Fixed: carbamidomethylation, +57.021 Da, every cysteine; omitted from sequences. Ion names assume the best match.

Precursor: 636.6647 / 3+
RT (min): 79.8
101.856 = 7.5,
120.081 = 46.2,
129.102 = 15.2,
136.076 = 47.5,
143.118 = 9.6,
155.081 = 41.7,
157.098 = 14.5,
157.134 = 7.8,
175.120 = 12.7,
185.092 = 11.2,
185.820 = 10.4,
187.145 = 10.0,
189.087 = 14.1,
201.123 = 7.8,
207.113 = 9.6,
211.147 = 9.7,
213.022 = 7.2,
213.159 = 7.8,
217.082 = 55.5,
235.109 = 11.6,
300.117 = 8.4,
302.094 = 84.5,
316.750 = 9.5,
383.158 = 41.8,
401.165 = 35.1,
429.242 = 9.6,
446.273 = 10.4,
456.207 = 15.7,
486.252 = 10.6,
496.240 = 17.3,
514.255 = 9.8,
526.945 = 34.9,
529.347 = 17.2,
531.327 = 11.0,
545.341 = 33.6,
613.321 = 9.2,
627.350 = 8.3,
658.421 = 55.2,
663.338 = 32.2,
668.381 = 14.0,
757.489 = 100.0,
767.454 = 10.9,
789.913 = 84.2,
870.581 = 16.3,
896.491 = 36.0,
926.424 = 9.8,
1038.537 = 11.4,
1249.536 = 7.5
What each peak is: y15 2+ = 789.913 | b2 = 217.082 | y8 = 896.491 | y15 3+ = 526.945 | y12 2+ = 663.338 | internal PGVSD = 456.207 | a2 = 189.087 | y6 = 668.381 | y1 = 175.120 | y5 = 531.327 | y7 = 767.454
Sequence: TDIPGVSDNIEVHSIVGR, 90%
Modifications: none
Calculated mass: 1906.9749 Da
Matched intensity: 29%
Bond coverage: 8 of 17
Protein match: Polyphosphate kinase (ppk, A0A3S6QNH4)
Position in protein: 570-587
Protein's organism: Liquorilactobacillus hordei
Measured neutral mass: 1906.972 Da

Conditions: Sample details: organism: Liquorilactobacillus hordei; strain: TMW 1.1822; material: whole culture cells; treatment: none (single culture); time: 10 hour; medium: water kefir medium. Digestion enzyme: trypsin. Recorded with HCD fragmentation (instrument: Q Exactive HF).